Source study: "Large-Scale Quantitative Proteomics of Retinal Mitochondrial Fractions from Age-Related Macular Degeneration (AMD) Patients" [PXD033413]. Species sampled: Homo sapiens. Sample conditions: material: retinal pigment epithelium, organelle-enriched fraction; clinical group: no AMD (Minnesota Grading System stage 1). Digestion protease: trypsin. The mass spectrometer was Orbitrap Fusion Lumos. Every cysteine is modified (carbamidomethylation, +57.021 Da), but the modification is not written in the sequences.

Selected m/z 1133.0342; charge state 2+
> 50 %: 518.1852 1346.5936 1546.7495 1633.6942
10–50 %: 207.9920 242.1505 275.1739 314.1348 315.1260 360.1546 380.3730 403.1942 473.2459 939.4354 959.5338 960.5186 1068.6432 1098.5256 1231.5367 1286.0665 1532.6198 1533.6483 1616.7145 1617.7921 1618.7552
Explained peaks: 275.1739 is y2 +QK, 1346.5936 is y14, 1546.7495 is y16 +SI, 1617.7921 is y17 +A, 315.1260 is b3 +QGE, 1633.6942 is b18, 518.1852 is b5-NH3, 242.1505 is internal IQ
Putative peptide: QGEYGLASICN[Ammonia-loss]GGGGASAMLIQK
ID confidence: 30%
Precursor neutral mass: 2264.054 Da